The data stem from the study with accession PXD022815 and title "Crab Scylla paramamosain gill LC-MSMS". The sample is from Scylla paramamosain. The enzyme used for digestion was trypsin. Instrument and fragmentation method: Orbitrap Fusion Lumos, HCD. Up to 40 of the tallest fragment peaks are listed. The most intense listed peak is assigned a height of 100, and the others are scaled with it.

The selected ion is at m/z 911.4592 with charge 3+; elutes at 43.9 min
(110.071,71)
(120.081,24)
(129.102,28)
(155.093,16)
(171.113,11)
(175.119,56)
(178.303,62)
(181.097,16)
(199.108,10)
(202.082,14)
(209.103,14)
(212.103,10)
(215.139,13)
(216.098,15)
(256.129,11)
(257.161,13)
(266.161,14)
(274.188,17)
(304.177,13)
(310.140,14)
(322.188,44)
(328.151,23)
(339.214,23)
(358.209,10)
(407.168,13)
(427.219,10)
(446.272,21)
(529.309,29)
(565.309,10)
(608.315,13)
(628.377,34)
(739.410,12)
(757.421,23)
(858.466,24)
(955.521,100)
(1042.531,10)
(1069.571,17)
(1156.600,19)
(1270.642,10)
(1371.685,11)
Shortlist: no reliable match
Measured neutral mass: 2731.356 Da